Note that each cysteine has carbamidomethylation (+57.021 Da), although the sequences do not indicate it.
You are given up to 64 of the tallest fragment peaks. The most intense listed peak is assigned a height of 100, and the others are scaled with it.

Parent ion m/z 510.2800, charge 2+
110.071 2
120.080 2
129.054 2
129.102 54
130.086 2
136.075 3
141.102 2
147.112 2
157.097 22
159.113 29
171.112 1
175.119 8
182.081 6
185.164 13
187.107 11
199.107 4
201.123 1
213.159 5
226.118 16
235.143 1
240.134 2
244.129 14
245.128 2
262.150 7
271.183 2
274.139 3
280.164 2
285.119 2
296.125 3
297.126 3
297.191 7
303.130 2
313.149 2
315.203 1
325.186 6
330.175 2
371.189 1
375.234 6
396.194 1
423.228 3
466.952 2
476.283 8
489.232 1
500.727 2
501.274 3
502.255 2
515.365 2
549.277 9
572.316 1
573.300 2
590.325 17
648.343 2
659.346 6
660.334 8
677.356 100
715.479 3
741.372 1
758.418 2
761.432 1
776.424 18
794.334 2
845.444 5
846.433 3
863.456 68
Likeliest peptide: GVSVSNTISR
How sure: fairly high, 90%
PTMs: none; Chemical formula: C41H74N14O16; Calculated monoisotopic mass: 1018.5407 Da; Intensity explained: 80%; Backbone bonds with an ion: 8 of 9; Protein match: Exostosin-2 (EXT2, Q93063); Location: 119-128; Organism: Homo sapiens; Neutral mass: 1018.545 Da; Order not fixed by the main ion series: G1-V2
Fragment matches:
* 677.356 = y(6)
* 863.456 = y(8)
* 129.102 = a(2)
* 159.113 = int VS-CO
* 157.097 = b(2)
* 776.424 = y(7)
* 590.325 = y(5)
* 226.118 = b(3)-H2O
* 244.129 = b(3)
* 187.107 = int VS
* 175.119 = y(1)
* 660.334 = y(6)-NH3
* 476.283 = y(4)
* 262.150 = y(2)
* 659.346 = y(6)-H2O
* 325.186 = b(4)-H2O
* 375.234 = y(3)
* 846.433 = y(8)-NH3
* 501.274 = precursor-H2O^2
* 423.228 = y(8)-H2O^2
* 274.139 = int SVS
* 573.300 = y(5)-NH3
* 285.119 = int SNT-H2O
* 303.130 = int SNT
* 330.175 = y(6)-H2O^2
* 572.316 = y(5)-H2O
* 741.372 = b(8)-NH3
* 201.123 = int IS

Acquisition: The sample is from Homo sapiens. MS/MS fragmentation: HCD.